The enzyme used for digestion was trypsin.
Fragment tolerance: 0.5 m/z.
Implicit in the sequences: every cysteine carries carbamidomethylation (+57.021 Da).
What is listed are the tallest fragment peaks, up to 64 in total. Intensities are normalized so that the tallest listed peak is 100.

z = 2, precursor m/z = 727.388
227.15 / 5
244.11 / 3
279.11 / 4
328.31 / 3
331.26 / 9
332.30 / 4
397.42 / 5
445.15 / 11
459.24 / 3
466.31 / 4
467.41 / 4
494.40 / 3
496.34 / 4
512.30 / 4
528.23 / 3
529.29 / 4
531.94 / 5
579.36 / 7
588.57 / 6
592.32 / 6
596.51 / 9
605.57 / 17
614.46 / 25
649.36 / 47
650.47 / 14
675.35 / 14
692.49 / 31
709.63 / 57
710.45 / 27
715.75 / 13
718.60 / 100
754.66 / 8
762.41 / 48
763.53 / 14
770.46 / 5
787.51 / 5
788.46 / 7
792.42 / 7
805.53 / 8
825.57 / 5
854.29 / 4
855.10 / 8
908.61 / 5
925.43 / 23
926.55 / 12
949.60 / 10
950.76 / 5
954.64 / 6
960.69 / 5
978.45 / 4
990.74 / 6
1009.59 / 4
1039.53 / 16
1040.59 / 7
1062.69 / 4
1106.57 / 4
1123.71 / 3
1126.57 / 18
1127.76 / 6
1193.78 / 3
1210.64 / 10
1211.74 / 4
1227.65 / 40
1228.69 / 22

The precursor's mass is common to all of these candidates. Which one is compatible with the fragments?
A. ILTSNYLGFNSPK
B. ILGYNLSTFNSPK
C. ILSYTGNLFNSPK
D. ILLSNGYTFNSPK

A: ILTSNYLGFNSPK. Count the b and y ions that match: 19 for A, 10 for B, 10 for C and 10 for D.

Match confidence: 99%
Annotation: 244.11 is y2 | 328.31 is b3 | 331.26 is y3 | 397.42 is b4-H2O | 445.15 is y4 | 512.30 is b5-NH3 | 529.29 is b5 | 592.32 is y5 | 605.57 is y11-H2O(2+) | 614.46 is y11(2+) | 649.36 is y6 | 650.47 is y6 iso1 | 675.35 is b6-NH3 | 692.49 is b6 | 718.60 is precursor-H2O(2+) | 762.41 is y7 | 763.53 is y7 iso1 | 787.51 is b7-H2O | 788.46 is b7-NH3 | 805.53 is b7 | 925.43 is y8 | 926.55 is y8 iso1 | 1009.59 is b9 | 1039.53 is y9 | 1040.59 is y9 iso1 | 1106.57 is b10-NH3 | 1123.71 is b10 | 1126.57 is y10 | 1127.76 is y10 iso1 | 1210.64 is b11 | 1211.74 is b11 iso1 | 1227.65 is y11 | 1228.69 is y11 iso1